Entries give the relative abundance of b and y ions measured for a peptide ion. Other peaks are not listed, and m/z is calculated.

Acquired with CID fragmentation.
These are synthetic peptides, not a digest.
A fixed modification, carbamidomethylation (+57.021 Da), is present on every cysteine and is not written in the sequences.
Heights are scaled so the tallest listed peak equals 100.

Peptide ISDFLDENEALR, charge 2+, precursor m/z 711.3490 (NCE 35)
288.203 7 y2
316.150 9 b3
359.240 12 y3
463.219 25 b4
480.243 2 y8²⁺
488.283 8 y4
553.777 3 y9²⁺
576.303 27 b5
602.326 25 y5
611.291 8 y10²⁺
654.807 9 y11²⁺
691.330 11 b6
731.368 22 y6
820.372 7 b7
846.395 100 y7
934.415 4 b8
959.479 48 y8
1063.458 5 b9
1106.548 16 y9
1134.495 6 b10
1221.575 17 y10
1247.579 10 b11
1308.607 4 y11

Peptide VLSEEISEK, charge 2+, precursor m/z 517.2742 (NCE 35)
213.160 19 b2
276.155 1 y2
300.192 2 b3
363.187 7 y3
411.198 3 y7²⁺
467.740 2 y8²⁺
476.271 3 y4
558.277 2 b5
605.314 4 y5
671.361 5 b6
734.357 5 y6
821.389 100 y7
887.436 2 b8
934.473 4 y8

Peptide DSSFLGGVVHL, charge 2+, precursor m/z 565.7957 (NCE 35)
203.066 2 b2
262.663 7 y5²⁺
269.161 10 y2
290.098 2 b3
368.229 15 y3
421.250 3 y8²⁺
437.167 16 b4
464.766 9 y9²⁺
467.298 10 y4
500.248 20 b10²⁺
508.282 8 y10²⁺
524.319 27 y5
550.251 58 b5
581.341 100 y6
607.272 11 b6
664.294 5 b7
694.425 51 y7
763.362 10 b8
841.493 13 y8
862.430 10 b9
928.525 11 y9
999.489 4 b10